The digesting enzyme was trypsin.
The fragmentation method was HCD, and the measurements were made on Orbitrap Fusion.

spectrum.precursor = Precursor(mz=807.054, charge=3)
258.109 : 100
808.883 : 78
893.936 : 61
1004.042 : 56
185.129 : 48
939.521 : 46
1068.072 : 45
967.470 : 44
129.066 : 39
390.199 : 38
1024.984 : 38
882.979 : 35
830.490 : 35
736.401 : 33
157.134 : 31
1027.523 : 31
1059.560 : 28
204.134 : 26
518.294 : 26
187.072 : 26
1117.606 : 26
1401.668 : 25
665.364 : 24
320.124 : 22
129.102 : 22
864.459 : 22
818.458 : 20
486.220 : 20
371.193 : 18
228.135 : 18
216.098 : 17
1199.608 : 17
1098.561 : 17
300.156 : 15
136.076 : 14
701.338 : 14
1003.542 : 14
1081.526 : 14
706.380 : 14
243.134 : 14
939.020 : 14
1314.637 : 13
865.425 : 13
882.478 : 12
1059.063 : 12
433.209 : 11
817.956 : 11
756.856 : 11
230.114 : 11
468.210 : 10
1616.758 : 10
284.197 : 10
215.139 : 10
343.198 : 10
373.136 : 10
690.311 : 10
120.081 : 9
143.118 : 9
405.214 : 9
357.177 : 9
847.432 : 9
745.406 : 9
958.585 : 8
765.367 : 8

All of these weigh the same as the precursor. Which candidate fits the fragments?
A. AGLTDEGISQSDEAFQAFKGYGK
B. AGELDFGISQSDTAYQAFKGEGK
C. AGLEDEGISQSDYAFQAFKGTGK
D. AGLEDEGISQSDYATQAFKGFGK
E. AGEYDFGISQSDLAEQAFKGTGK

Best fit: B
Matched b and y ions by option: 3 for A, 25 for B, 6 for C, 7 for D and 4 for E.

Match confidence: high
Fragment ions:
ion	m/z
y_2 +GK	204.13
y_4 +GE	390.20
y_5 +K	518.29
y_6 +F	665.36
y_7 +A	736.40
y_8 +Q	864.46
y_9 +Y	1027.52
y_10 +A	1098.56
y_11 +T	1199.61
y_12 +D	1314.64
y_13 +S	1401.67
y_13^2	701.34
y_14^2 +Q	765.37
y_15 +S	1616.76
y_15^2	808.88
y_16^2 +I	865.43
y_17^2 +G	893.94
y_18^2 +F	967.47
y_19^2 +D	1024.98
y_20^2 +L	1081.53
b_2 +AG	129.07
b_3 +E	258.11
b_4 +L	371.19
b_5 +D	486.22
b_7 +FG	690.31
y_1-18	129.10
y_8-17	847.43
y_14-17^2	756.86
b_5-18	468.21
a_3	230.11
a_4	343.20
int GE	187.07
int EL-28	215.14
int SQ	216.10
int EL	243.13
int GEL	300.16
int DFG	320.12
int FGIS	405.21
int LDFG	433.21
imm F	120.08
imm Y	136.08